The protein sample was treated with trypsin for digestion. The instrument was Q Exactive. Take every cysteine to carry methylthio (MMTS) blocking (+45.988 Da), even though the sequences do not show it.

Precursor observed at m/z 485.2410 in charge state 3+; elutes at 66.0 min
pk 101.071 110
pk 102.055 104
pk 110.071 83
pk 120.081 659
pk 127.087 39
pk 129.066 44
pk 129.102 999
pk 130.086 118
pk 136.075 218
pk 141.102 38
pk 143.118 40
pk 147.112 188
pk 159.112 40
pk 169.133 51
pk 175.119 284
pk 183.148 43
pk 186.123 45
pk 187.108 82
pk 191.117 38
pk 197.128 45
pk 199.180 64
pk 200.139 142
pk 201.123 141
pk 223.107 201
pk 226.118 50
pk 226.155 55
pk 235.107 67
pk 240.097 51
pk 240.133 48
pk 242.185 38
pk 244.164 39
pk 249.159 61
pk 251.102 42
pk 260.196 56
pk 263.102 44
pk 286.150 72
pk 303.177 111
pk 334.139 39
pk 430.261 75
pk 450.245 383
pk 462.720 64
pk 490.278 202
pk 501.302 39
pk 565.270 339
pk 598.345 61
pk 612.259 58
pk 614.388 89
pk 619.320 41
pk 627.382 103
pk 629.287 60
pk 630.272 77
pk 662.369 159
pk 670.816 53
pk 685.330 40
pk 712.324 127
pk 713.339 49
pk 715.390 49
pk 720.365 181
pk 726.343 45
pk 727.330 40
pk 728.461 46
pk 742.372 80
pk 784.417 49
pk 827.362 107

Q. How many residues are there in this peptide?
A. Number of residues: 11.

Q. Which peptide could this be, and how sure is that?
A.
- IKQQEDFDFQR, confident

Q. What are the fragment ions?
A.
- 101.071: immonium Q
- 102.055: immonium E
- 120.081: immonium F
- 175.119: y1
- 242.185: b2
- 286.150: y2-NH3
- 303.177: y2
- 450.245: y3
- 565.270: y4
- 670.816: y10++
- 742.372: b6
- 827.362: y6

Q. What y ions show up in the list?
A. y1, y2, y3, y4, y6 and y10.

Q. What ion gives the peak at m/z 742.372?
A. m/z 742.372 is identified as b6, representing the first 6 residues (IKQQED), charge 1+.

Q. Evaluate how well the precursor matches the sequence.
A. Calc. m/z 485.2405, error +1.0 ppm.